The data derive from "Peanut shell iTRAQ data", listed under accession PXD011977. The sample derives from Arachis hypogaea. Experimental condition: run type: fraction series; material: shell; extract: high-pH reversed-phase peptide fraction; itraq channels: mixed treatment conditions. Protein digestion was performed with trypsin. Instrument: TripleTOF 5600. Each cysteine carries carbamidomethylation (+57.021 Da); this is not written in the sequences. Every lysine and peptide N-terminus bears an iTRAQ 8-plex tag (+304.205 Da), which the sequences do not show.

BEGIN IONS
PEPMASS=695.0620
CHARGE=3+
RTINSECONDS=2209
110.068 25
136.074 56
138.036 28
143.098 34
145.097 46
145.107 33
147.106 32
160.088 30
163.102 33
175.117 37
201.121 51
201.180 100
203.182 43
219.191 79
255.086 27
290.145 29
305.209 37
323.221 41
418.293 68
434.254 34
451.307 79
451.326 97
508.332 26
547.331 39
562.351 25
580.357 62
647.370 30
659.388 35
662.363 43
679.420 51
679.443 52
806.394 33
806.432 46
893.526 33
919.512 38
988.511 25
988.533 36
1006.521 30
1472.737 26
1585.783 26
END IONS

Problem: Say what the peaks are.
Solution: y1 451.326; y2 580.357; y3 679.420; y5 893.526; b1 418.293; b2 547.331; b3 662.363; b5 806.432; b6 919.512; b7 1006.521; y2-H2O 562.351; y10-NH3²⁺ 659.388; b7-H2O 988.533; whole tag 305.209

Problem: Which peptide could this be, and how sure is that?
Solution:
1. LEN[+0.9840]SGISLADVVEK, 0.99